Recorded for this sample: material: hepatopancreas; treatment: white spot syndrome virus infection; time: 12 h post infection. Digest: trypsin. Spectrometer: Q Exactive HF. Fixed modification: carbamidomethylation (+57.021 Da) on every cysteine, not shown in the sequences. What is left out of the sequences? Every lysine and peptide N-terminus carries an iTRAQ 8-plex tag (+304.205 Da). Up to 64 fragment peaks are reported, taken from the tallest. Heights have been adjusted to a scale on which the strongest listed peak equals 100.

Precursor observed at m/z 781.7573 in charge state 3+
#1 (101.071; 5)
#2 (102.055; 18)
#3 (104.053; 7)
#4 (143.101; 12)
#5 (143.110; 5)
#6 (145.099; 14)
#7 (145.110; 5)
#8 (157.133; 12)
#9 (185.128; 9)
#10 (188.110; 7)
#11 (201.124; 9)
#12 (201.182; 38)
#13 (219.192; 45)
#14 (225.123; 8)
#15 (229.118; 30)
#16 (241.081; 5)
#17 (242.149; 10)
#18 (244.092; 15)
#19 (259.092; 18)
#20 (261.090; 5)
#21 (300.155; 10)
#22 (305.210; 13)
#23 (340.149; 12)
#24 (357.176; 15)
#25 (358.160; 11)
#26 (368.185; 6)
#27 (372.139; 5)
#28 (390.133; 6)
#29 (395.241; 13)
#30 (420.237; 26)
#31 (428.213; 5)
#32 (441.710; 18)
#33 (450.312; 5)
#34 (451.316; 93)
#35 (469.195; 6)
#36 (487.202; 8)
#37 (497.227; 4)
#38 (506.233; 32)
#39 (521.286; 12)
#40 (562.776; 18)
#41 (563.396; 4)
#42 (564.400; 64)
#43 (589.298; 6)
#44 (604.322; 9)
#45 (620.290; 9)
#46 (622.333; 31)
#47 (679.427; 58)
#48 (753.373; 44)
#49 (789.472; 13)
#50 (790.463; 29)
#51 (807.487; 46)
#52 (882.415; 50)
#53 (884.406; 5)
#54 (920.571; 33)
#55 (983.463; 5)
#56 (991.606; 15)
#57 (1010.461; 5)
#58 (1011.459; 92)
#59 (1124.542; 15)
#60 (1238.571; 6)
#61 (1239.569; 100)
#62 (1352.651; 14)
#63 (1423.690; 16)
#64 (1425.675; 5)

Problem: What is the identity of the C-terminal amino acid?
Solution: K, that is, lysine.

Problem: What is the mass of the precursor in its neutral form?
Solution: Result 2342.250 Da; calc: (m/z − 1.00728) × 3.

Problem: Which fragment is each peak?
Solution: 451.316 is y1 | 564.400 is y2 | 679.427 is y3 | 807.487 is y4 | 920.571 is y5 | 991.606 is y6 | 420.237 is b1 | 521.286 is b2 | 622.333 is b3 | 753.373 is b4 | 882.415 is b5 | 1011.459 is b6 | 1124.542 is b7 | 1239.569 is b8 | 1352.651 is b9 | 1423.690 is b10 | 789.472 is y4-H2O | 790.463 is y4-NH3 | 395.241 is y4-H2O 2+ | 604.322 is b3-H2O | 983.463 is a6 | 157.133 is int. LA-CO | 185.128 is int. LA | 201.124 is int. ID-CO | 229.118 is int. ID | 241.081 is int. EE-H2O | 242.149 is int. IQ | 244.092 is int. QD | 259.092 is int. EE | 261.090 is int. ME | 300.155 is int. DLA | 340.149 is int. EID-H2O | 357.176 is int. IQD | 358.160 is int. EID | 390.133 is int. MEE | 428.213 is int. AIQD | 487.202 is int. EEID | 101.071 is immonium Q | 102.055 is immonium E | 104.053 is immonium M | 305.210 is whole tag

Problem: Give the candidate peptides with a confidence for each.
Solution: DTTMEEIDLAIQDIK (prob. 0.99)

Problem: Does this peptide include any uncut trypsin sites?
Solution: Zero missed sites.

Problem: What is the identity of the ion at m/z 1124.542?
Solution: You are looking at b7 at m/z 1124.542, which corresponds to the first 7 residues (DTTMEEI), charge 1+.

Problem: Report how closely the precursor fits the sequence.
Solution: Since the calculated m/z is 781.7573, the error works out to 0.0 ppm.

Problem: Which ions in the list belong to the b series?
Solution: b1, b2, b3, b4, b5, b6, b7, b8, b9 and b10.